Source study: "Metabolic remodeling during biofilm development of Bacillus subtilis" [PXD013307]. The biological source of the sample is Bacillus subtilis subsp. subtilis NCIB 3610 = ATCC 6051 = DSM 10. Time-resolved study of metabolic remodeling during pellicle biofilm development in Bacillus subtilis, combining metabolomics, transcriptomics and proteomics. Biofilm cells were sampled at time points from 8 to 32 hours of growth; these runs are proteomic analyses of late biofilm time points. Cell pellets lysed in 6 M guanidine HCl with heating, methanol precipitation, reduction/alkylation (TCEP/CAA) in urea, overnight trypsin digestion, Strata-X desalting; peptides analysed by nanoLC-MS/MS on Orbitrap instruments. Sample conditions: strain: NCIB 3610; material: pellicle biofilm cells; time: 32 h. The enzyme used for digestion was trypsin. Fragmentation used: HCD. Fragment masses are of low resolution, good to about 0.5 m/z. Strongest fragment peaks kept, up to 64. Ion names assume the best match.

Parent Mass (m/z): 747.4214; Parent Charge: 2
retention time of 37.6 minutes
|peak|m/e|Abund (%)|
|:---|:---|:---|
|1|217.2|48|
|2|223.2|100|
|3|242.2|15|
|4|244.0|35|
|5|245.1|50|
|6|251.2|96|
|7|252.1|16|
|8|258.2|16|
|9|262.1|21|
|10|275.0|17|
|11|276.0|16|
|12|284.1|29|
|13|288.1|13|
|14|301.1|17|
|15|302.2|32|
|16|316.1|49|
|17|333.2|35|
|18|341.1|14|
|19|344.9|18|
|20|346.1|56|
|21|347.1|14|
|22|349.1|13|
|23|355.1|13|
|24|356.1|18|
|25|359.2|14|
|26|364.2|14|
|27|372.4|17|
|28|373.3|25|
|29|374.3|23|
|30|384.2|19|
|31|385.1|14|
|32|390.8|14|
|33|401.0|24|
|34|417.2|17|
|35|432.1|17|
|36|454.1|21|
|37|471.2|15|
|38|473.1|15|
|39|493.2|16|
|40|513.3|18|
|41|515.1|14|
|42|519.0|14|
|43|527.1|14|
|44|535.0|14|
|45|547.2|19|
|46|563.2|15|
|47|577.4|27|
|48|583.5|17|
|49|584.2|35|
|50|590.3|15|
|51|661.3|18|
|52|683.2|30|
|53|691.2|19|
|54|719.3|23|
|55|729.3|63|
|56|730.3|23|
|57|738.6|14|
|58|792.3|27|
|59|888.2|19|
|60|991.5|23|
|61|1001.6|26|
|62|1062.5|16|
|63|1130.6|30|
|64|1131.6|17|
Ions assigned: 547.2 -> y4, 1001.6 -> y8, 1130.6 -> y9, 251.2 -> b2, 364.2 -> b3, 493.2 -> b4, 258.2 -> y2-18, 373.3 -> y3-18, 346.1 -> b3-18, 223.2 -> a2, 738.6 -> parent-18(2+), 1131.6 -> y9 M+1
Likeliest peptide: HLLELELVRDEK
Probability: 95%
Modified residues: none
Precursor error: +2.2 ppm
Source protein: DNA polymerase III PolC-type (polC, P13267)
Measured neutral mass: 1492.828 Da
Stretches of unproven order: H1-L2, L5-V8, R9-K12